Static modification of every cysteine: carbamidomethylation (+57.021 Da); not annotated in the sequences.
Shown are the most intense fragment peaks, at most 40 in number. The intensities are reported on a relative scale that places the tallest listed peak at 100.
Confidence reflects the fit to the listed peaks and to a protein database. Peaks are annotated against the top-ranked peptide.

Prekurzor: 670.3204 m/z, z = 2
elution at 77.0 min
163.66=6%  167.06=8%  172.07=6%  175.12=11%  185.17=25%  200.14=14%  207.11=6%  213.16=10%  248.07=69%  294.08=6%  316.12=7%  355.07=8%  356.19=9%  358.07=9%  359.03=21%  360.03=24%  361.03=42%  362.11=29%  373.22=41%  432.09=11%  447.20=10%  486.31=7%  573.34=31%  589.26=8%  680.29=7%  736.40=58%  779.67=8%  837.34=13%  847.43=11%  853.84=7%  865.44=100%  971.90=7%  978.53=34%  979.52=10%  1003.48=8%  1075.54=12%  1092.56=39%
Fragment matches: 175.12 [y1], 373.22 [y3], 486.31 [y4], 573.34 [y5], 736.40 [y6], 865.44 [y7], 978.53 [y8], 1092.56 [y9], 248.07 [b2], 362.11 [b3], 356.19 [y3-NH3], 847.43 [y7-H2O], 1075.54 [y9-NH3]
Candidate: SCNIEYSIPTR, probability 99%
Chemical formula: C56H90N16O20S
Calculated monoisotopic mass: 1338.6238 Da
Mass error: +1.8 ppm
Backbone bonds with an ion: 8 of 10
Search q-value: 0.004
Source protein: Ferredoxin oxidoreductase beta subunit (forB2, O67230)
Precursor neutral mass: 1338.626 Da
Termini: one end was not made by the enzyme

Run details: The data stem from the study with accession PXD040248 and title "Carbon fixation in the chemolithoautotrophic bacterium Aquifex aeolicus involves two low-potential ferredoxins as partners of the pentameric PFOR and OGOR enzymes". The specimen is from Aquifex aeolicus. Sample conditions: strain: VF5; material: cells; medium: SME mineral medium with H2/CO2 and thiosulfate; time: late exponential phase; extract: soluble fraction. Peptides were generated by digestion with trypsin. Instrument: Q Exactive; fragmentation: HCD.